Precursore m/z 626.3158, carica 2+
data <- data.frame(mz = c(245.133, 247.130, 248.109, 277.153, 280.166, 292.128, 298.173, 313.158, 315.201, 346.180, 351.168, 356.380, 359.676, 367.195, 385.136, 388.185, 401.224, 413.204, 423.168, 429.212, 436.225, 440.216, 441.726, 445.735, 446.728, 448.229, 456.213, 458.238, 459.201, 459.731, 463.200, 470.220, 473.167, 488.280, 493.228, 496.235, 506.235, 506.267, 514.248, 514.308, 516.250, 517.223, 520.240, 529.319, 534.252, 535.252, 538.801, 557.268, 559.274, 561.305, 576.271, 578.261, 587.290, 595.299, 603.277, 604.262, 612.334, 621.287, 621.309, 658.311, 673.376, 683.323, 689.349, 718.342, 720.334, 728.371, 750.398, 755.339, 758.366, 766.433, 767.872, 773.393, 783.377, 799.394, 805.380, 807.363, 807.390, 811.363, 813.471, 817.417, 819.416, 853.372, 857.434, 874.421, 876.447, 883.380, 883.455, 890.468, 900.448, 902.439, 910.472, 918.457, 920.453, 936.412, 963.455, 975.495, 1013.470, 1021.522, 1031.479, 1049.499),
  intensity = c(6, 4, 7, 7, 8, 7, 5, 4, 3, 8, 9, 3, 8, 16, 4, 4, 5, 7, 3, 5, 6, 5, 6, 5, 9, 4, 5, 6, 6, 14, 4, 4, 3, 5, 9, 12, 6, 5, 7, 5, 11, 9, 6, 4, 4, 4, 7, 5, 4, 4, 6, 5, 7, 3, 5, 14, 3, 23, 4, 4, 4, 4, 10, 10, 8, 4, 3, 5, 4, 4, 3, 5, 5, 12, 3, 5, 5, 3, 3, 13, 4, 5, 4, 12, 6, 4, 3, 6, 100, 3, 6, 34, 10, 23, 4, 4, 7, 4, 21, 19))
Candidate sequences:
#1 QYIESPVTMLA - near certain, 99%
PTMs: none; Formula: C56H90N12O18S; Monoisotopic mass: 1250.6217 Da; Precursor error: -3.7 ppm; Bond coverage: 7 of 10; Precursor neutral mass: 1250.617 Da
Peak assignments: b2 (292.128); TML internal (346.180); b3-NH3 (388.185); ESPV internal (413.204); YIES internal (493.228); b4-H2O (516.250); b4 (534.252); b5-H2O (603.277); b5-NH3 (604.262); b5 (621.287); b6 (718.342); b7-H2O (799.394); b7 (817.417); a8 (890.468); b8-H2O (900.448); b8 (918.457); b9-H2O (1031.479); b9 (1049.499)

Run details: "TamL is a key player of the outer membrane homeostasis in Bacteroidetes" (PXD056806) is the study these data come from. Sampled organism(s): Flavobacterium johnsoniae. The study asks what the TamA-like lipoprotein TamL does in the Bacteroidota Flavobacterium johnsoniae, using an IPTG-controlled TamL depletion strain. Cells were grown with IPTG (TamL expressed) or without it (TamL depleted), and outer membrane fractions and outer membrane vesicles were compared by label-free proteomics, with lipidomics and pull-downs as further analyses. Experimental condition: medium: CYE medium. Digested with trypsin. Recorded on timsTOF Pro.